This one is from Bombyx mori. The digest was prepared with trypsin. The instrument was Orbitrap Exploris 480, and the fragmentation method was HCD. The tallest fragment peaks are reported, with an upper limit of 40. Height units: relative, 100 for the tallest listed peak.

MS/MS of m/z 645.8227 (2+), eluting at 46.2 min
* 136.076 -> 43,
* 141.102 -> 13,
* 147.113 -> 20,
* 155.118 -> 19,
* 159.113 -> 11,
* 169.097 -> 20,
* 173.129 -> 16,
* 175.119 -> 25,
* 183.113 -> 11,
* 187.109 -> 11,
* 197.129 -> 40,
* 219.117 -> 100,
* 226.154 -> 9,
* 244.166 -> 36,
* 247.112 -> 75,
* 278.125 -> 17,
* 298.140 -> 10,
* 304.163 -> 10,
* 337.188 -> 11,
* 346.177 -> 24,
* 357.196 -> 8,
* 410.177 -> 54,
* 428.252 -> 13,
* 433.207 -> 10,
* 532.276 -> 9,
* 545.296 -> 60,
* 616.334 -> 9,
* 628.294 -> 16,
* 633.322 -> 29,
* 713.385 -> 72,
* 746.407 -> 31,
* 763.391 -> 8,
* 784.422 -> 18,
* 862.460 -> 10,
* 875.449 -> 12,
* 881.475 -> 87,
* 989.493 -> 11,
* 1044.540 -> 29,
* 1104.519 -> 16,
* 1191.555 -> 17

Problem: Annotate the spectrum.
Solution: Y immonium 136.08; int(PA-CO) 141.10; y1 147.11; int(PA) 169.10; b2-CH4SO 183.11; a2 219.12; b2 247.11; int(PAE) 298.14; int(PAPA) 337.19; b3-CH4SO 346.18; y7^2+ 357.20; b3 410.18; y5 545.30; y6 616.33; y7 713.39; y8 784.42; y9 881.48; y10 1044.54

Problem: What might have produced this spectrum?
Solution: M(ox)VYPAPAPAETK (confident, 99%)

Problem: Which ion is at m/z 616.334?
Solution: For m/z 616.334, the assignment is y6: the last 6 residues (APAETK), charge 1+.

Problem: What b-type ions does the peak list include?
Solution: b2 and b3.

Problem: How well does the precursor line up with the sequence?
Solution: Theoretical m/z = 645.8236, thus error = -1.3 ppm.